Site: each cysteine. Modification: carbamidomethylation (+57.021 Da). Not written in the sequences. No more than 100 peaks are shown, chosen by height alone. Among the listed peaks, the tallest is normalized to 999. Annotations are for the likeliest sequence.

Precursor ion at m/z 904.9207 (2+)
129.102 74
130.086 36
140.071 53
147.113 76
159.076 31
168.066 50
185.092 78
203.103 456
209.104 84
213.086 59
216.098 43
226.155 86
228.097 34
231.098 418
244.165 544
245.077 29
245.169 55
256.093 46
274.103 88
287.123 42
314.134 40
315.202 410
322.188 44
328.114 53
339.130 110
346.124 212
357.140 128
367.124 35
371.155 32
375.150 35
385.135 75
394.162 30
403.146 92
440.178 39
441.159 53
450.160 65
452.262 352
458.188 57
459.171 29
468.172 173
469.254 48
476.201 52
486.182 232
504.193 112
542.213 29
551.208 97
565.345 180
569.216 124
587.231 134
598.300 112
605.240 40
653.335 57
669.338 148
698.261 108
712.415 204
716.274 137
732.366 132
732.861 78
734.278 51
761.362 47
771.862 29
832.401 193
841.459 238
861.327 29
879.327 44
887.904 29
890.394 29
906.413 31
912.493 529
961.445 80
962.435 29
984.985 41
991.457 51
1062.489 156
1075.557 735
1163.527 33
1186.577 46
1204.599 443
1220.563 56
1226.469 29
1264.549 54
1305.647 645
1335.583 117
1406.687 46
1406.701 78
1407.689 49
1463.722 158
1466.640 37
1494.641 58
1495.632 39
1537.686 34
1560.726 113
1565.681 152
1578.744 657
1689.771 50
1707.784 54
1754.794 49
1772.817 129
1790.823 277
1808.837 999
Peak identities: 147.113 [y1], 244.165 [y2], 315.202 [y3], 452.262 [y4], 565.345 [y5], 712.415 [y6], 841.459 [y7], 912.493 [y8], 1075.557 [y9], 1204.599 [y10], 1305.647 [y11], 1406.701 [y12], 1463.722 [y13], 732.366 [y13^2+], 1578.744 [y14], 1707.784 [y15], 231.098 [b2], 346.124 [b3], 403.146 [b4], 504.193 [b5], 605.240 [b6], 734.278 [b7], 1494.641 [b13], 1565.681 [b14], 129.102 [y1-18], 130.086 [y1-17], 226.155 [y2-18], 1560.726 [y14-18], 1689.771 [y15-18], 213.086 [b2-18], 328.114 [b3-18], 385.135 [b4-18], 486.182 [b5-18], 587.231 [b6-18], 716.274 [b7-18], 203.103 [a2], 375.150 [a4], 476.201 [a5], 1466.640 [a13], 1537.686 [a14], 1808.837 [p], 159.076 [GT internal], 209.104 [HA internal], 245.077 [ED internal], 256.093 [DGT-18 internal], 274.103 [DGT internal], 322.188 [LHA internal], 394.162 [TEY internal], 469.254 [FLHA internal], 245.169 [y2 isotope], 732.861 [y13^2+ isotope], 1495.632 [b13 isotope]
Candidate peptides: {"TEDGTTEYAEFLHAPK": "99%"}
Error: +0.2 ppm
Share of listed intensity explained: 74%
Cleavages seen: 15 of 15
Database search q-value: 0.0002
Taxon: Arabidopsis thaliana
Residues the ladder does not order: none

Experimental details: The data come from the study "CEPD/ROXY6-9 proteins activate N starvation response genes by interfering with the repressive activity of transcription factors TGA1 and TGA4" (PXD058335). Sample source (organism): Arabidopsis thaliana. Sample details: strain: Col-0; material: root; treatment: biotin 150 µM, 1 h; extract: streptavidin pull-down of biotinylated proteins. The protein sample was treated with trypsin for digestion. The spectra were recorded on Q Exactive HF. Fragment m/z values are singly charged equivalents where a charge could be assigned, and as recorded otherwise.